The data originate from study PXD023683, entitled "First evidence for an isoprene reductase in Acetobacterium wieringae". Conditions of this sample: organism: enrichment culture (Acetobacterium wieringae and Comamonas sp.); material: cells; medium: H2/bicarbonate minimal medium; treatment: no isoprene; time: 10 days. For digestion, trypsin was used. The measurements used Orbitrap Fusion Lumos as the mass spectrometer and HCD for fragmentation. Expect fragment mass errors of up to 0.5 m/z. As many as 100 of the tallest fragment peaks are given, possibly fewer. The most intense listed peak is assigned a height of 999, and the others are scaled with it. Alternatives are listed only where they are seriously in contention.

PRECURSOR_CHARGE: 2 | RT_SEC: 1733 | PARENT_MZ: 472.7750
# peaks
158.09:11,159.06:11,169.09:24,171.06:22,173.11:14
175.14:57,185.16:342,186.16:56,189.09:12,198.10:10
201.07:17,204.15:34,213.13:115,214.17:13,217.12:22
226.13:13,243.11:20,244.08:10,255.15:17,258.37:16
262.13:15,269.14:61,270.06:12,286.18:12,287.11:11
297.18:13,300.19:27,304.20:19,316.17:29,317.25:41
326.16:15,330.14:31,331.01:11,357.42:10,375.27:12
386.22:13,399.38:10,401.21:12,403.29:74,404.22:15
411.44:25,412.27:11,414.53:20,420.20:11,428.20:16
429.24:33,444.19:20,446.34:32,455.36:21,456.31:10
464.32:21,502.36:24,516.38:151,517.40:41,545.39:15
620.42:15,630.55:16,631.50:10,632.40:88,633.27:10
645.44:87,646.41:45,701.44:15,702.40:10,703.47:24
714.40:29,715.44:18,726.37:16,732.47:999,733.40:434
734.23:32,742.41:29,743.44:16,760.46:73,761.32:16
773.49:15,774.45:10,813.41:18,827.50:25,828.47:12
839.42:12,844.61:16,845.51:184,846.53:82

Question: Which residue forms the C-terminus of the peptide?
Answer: Arginine (R)

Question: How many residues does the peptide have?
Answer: Residue count: 8.

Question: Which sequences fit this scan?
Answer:
- VLSEIVER - 0.99

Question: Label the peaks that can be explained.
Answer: 175.14 y1 | 403.29 y3 | 516.38 y4 | 645.44 y5 | 732.47 y6 | 845.51 y7 | 213.13 b2 | 300.19 b3 | 429.24 b4 | 714.40 y6-H2O | 827.50 y7-H2O | 185.16 a2 | 404.22 y3 isotope | 517.40 y4 isotope | 646.41 y5 isotope | 733.40 y6 isotope | 846.53 y7 isotope

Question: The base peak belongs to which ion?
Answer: Ion y6 is the peak at m/z 732.47: the last 6 residues (SEIVER), charge 1+.

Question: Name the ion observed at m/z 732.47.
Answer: Peak at m/z 732.47, assigned y6: the last 6 residues (SEIVER), charge 1+.

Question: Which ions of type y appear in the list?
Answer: y1, y3, y4, y5, y6 and y7.

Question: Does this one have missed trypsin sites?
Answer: No missed cleavages.